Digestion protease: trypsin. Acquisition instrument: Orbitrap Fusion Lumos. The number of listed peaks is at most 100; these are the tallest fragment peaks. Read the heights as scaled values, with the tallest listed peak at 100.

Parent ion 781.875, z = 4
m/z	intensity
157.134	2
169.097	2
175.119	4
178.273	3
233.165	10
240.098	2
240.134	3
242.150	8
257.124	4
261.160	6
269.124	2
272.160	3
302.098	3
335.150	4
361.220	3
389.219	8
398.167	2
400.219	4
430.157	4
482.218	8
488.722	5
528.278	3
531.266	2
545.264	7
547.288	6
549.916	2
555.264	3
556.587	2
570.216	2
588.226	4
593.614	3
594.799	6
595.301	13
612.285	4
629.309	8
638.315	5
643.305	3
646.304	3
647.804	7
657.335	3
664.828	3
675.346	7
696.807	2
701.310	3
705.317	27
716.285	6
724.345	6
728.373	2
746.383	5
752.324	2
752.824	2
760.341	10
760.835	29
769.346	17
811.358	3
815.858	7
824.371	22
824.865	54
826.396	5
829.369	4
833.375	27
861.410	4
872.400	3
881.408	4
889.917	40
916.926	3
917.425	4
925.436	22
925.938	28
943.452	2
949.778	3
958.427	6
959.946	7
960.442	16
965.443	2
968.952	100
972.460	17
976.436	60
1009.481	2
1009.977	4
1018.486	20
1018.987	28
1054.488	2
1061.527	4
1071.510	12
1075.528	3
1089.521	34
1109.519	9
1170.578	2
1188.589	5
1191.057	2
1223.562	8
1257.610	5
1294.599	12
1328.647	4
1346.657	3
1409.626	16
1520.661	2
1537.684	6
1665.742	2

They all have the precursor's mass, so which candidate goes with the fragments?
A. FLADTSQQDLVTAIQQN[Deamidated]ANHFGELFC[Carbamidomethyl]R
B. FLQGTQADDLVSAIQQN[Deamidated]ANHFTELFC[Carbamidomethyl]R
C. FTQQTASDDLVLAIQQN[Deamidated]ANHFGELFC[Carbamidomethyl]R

B. Compare the matched b and y ions: 7 for A, 34 for B and 8 for C.

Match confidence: 99%
Ion assignments: 175.119 = y1, 233.165 = a2, 242.150 = LQ internal, 257.124 = QQ internal, 261.160 = b2, 272.160 = SAI internal, 302.098 = ADD internal, 335.150 = y2, 361.220 = a3, 389.219 = b3, 400.219 = LQGT internal, 430.157 = QADD internal, 482.218 = y3, 547.288 = b5, 555.264 = y8^2+, 593.614 = y14^3+, 595.301 = y4, 612.285 = y9^2+, 646.304 = y16^3+, 647.804 = y10^2+, 657.335 = b6-H2O, 675.346 = b6, 696.807 = y11-NH3^2+, 705.317 = y11^2+, 724.345 = y5, 728.373 = b7-H2O, 746.383 = b7, 760.341 = y12-H2O^2+, 760.835 = y12-NH3^2+, 769.346 = y12^2+, 824.371 = y13-H2O^2+, 824.865 = y13-NH3^2+, 833.375 = y13^2+, 861.410 = b8, 881.408 = y14-NH3^2+, 889.917 = y14^2+, 916.926 = y15-NH3^2+, 917.425 = y15-NH3^2+ M+1, 925.436 = y15^2+, 925.938 = y15^2+ M+1, 958.427 = b9-H2O, 959.946 = y16-H2O^2+, 960.442 = y16-NH3^2+, 968.952 = y16^2+, 972.460 = y7, 976.436 = b9, 1009.481 = y17-H2O^2+, 1009.977 = y17-NH3^2+, 1018.486 = y17^2+, 1018.987 = y17^2+ M+1, 1061.527 = a10, 1071.510 = b10-H2O, 1089.521 = b10, 1109.519 = y8, 1170.578 = b11-H2O, 1188.589 = b11, 1223.562 = y9, 1257.610 = b12-H2O, 1294.599 = y10, 1328.647 = b13-H2O, 1346.657 = b13, 1409.626 = y11, 1520.661 = y12-NH3, 1537.684 = y12, 1665.742 = y13